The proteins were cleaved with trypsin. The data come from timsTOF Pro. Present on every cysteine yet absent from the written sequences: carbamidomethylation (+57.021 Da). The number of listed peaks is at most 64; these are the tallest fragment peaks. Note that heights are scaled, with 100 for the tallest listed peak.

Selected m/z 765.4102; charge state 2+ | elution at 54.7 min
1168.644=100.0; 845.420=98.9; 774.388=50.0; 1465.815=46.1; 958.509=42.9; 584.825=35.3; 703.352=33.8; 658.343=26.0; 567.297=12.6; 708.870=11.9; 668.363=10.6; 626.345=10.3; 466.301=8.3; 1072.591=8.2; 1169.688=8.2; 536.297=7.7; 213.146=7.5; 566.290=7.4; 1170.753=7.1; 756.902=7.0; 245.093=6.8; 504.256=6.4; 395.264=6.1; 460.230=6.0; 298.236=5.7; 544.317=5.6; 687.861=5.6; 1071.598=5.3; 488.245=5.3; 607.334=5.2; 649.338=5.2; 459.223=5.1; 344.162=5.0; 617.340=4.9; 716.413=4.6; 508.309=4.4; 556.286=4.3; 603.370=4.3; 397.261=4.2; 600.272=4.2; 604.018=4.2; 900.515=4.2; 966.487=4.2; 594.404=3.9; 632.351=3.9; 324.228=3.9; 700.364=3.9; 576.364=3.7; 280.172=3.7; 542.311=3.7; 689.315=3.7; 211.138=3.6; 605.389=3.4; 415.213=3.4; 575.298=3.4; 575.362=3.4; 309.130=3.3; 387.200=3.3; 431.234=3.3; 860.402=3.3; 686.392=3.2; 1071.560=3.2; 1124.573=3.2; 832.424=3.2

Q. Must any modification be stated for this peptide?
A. Yes. What should be reported: oxidation on M3.

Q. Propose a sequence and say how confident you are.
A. ITM(ox)PLIAAHYLDR (99%)

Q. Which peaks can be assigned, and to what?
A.
  245.093 M(ox)P internal
  324.228 PLI internal
  344.162 b3-H2O
  395.264 PLIA internal
  431.234 a4
  459.223 b4
  466.301 PLIAA internal
  508.309 b5-CH4SO
  536.297 y9++
  566.290 y4
  584.825 y10++
  626.345 y11-CH4SO++
  649.338 y11-H2O++
  658.343 y11++
  700.364 y12-NH3++
  703.352 y5
  708.870 y12++
  756.902 parent-NH3++
  774.388 y6
  845.420 y7
  958.509 y8
  1071.598 y9
  1168.644 y10

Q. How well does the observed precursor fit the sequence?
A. The mass error is -0.9 ppm, as the calculated m/z is 765.4109.

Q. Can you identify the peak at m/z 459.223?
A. That's b4 at m/z 459.223, in other words the first 4 residues (ITMP), charge 1+.

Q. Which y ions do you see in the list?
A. y4, y5, y6, y7, y8, y9, y10, y11 and y12.